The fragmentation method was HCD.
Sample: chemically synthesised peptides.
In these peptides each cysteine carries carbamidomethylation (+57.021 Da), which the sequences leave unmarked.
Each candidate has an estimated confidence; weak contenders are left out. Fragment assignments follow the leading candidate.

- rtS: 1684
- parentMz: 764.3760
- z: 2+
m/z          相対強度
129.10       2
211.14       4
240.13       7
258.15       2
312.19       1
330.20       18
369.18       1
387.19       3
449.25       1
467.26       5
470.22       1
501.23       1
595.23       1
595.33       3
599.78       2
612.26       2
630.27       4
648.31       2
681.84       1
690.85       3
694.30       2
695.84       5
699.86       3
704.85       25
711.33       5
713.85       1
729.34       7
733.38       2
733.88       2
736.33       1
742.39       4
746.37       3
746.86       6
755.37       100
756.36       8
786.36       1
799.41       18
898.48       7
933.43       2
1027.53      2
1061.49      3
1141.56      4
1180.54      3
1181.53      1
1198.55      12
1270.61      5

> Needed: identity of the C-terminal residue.
T, that is, threonine.

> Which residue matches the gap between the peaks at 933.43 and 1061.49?
With a residue mass of 128.06, glutamine (Q) matches the gap of 128.06.

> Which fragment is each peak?
parent-H2O(2+) at 755.37, b12(2+) at 704.85, y3 at 330.20, y7 at 799.41, b10 at 1198.55, y8 at 898.48, b6 at 729.34, b2-H2O at 240.13, b12-H2O(2+) at 695.84, y11 at 1270.61, y4 at 467.26, b6-H2O at 711.33, internal PL at 211.14, b5 at 630.27, y6 at 742.39, y10 at 1141.56, y12(2+) at 699.86, y12-H2O(2+) at 690.85, b3 at 387.19, y5 at 595.33, b9 at 1061.49, b10-H2O at 1180.54, b10(2+) at 599.78, b2 at 258.15, b5-H2O at 612.26, b11(2+) at 648.31, b8 at 933.43, b7 at 786.36, b10-NH3 at 1181.53, y3-H2O at 312.19, b3-H2O at 369.18, b4 at 501.23, internal GFQH at 470.22, y4-H2O at 449.25

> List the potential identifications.
EKENEVGFQHPLT
Conf.: 0.99

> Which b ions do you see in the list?
b2, b3, b4, b5, b6, b7, b8, b9, b10, b11 and b12.

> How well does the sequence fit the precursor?
m/z calculated: 764.3755. Resulting error: +0.6 ppm.